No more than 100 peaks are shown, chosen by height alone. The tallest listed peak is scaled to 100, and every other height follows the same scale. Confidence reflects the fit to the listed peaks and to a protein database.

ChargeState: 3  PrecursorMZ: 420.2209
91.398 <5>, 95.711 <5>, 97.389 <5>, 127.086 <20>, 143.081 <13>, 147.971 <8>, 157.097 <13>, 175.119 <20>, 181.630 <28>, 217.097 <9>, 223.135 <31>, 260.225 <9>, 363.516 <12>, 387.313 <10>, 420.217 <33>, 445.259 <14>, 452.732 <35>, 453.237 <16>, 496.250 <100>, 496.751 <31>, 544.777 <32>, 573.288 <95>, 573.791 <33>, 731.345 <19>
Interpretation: IGPSGVTSDNRR (confidence 0.99)
Mods: none | Elemental formula: C50H87N19O19 | Precursor error: -1.3 ppm | Explained intensity: 73% | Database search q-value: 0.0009 | Order not shown by the fragments: G5-D9, N10-R11
Peak assignments: 175.119 -> y1 | 445.259 -> y3 | 223.135 -> y3++ | 452.732 -> y8++ | 496.250 -> y9++ | 544.777 -> y10++ | 573.288 -> y11++ | 731.345 -> y6-NH3 | 157.097 -> GV internal | 453.237 -> y8++ M+1 | 496.751 -> y9++ M+1 | 573.791 -> y11++ M+1

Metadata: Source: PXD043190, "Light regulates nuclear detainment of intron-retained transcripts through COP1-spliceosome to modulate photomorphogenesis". Sample from Arabidopsis thaliana. Sample conditions: genotype: DCS3 overexpression (HA tag); treatment: immunoprecipitation bait DCS3 (HA tag). Digestion enzyme: trypsin. MS instrument: Orbitrap Fusion | fragmentation: HCD.